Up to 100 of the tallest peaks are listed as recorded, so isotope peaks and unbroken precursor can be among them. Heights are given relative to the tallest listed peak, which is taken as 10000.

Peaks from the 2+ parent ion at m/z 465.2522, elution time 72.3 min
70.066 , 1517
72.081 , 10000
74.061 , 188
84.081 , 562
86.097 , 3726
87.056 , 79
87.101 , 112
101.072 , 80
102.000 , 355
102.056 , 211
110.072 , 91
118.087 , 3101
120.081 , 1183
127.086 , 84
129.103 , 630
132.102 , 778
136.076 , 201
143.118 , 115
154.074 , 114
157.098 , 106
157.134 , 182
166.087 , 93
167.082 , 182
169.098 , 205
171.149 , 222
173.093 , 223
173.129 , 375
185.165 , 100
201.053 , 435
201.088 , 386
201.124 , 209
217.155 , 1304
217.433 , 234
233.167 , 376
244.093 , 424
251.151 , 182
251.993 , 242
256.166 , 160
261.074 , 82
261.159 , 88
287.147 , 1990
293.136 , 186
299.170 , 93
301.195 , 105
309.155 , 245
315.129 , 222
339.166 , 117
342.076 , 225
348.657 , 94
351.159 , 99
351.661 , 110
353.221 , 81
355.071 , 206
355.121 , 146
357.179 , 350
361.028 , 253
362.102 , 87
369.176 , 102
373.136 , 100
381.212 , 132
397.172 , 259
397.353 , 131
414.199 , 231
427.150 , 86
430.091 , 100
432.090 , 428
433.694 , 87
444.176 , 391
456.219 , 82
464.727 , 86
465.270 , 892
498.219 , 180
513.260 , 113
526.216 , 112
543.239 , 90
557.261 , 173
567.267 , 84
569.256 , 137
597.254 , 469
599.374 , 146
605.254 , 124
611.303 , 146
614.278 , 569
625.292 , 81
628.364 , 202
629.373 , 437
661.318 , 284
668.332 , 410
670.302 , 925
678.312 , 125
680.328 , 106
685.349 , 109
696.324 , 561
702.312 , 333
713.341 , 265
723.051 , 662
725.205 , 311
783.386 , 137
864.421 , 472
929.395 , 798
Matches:
* AENELGVVV (confidence 0.99)
Elemental formula: C40H68N10O15 | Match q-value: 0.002 | Protein match: Exosome complex component CSL4 (EXOSC1, Q9Y3B2) | Location: 147-155 | Taxon: Homo sapiens | Residues whose order the peaks leave open: A1-E2
Annotation: immonium V at 72.081; immonium L/I at 86.097; immonium N at 87.056; immonium L/I 13C at 87.101; immonium E at 102.056; y1 at 118.087; internal GV-CO at 129.103; internal GV at 157.098; a2 at 173.093; b2 at 201.088; y2 at 217.155; internal EN at 244.093; internal GVV at 256.166; b3 at 315.129; internal NEL-H2O at 339.166; internal NEL at 357.179; internal ENE at 373.136; internal NELG at 414.199; b4-NH3 at 427.150; b4 at 444.176; b5 at 557.261; b6-NH3 at 597.254; b6 at 614.278; a7 at 685.349; b7-NH3 at 696.324; b7 at 713.341

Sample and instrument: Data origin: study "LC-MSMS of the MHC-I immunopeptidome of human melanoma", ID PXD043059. Sample origin: Homo sapiens. Sample details: extract: MHC class I immunoprecipitated peptides. There was no protease digestion in this experiment. MS instrument: orbitrap.